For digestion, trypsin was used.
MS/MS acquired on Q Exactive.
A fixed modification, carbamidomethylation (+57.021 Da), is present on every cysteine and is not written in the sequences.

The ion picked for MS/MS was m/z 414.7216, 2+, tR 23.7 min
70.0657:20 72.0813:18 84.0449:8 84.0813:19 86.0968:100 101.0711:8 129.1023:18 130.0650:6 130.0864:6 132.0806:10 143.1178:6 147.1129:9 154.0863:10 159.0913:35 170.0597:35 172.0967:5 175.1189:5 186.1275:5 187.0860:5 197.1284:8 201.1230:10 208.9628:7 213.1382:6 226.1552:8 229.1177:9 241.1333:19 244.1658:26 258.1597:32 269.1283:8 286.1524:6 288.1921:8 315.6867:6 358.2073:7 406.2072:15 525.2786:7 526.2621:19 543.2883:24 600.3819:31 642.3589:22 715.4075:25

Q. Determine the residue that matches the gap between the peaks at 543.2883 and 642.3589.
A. Gap 99.0706: valine (V), residue mass 99.0684.

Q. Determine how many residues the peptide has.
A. 7 residues in total.

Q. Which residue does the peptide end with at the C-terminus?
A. K, lysine.

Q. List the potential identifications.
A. WVQGNPK
ID confidence: very high, 99%

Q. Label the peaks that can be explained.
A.
70.07: imm(P)
72.08: imm(V)
84.04: imm(Q-NH3)
84.08: imm(K-NH3)
101.07: imm(Q)
129.10: y1-H2O
130.09: y1-NH3
147.11: y1
159.09: imm(W)
226.16: y2-H2O
244.17: y2
258.16: a2
286.15: b2
358.21: y3
406.21: parent-NH3^2+
526.26: y5-NH3
543.29: y5
642.36: y6

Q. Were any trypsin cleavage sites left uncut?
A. No missed sites.

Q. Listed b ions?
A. b2.

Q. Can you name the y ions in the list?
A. y1, y2, y3, y5 and y6.